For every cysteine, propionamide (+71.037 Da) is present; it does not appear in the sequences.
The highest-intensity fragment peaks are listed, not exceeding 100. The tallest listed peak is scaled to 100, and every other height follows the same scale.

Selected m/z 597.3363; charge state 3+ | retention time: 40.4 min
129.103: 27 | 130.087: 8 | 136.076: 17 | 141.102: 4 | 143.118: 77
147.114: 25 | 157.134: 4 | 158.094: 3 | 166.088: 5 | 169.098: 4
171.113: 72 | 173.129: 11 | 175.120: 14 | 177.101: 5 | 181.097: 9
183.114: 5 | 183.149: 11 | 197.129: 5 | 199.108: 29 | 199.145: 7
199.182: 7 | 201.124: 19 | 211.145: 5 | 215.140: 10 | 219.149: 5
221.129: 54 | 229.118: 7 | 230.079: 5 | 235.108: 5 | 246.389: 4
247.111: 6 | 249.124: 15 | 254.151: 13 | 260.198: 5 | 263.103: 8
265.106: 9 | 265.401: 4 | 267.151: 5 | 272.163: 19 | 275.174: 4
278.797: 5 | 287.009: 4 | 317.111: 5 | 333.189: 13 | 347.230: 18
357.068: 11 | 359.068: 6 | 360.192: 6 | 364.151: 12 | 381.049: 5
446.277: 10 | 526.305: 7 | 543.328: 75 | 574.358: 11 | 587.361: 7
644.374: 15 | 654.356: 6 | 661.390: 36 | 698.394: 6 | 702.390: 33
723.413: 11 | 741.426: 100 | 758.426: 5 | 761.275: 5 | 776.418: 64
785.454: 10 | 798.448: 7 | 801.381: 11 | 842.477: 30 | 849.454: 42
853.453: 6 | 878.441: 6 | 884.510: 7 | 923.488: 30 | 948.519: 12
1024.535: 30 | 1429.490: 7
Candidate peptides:
  KVM[Oxidation]VLDFVTPTPLGTR, probability 0.99
Intensity explained: 33%; Bond coverage: 10 of 15; Protein match: Thioredoxin reductase 1, cytoplasmic (TXNRD1, Q16881); Residues: 187-202; Protein's organism: Homo sapiens; Measured neutral mass: 1788.987 Da; Stretches of unproven order: K1-L5, G14-T15
Ions assigned:
m/z 158.09: y1-NH3+
m/z 175.12: y1+
m/z 211.15: b2-NH3+
m/z 272.16: y5++
m/z 333.19: y3+
m/z 446.28: y4+
m/z 526.31: y5-NH3+
m/z 543.33: y5+
m/z 587.36: b5+
m/z 644.37: y6+
m/z 702.39: b6+
m/z 723.41: y7-H2O+
m/z 741.43: y7+
m/z 785.45: b7-CH4SO+
m/z 842.48: y8+
m/z 849.45: b7+
m/z 948.52: b8+

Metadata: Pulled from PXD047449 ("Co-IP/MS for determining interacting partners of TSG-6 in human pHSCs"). Organism(s): Homo sapiens. Sample conditions: material: primary hepatic stellate cells; treatment: vehicle (PBS); time: 1 h; extract: anti-His tag co-immunoprecipitation. Proteolysis: trypsin. Mass spectrometer: Orbitrap Fusion. Fragmentation method: HCD.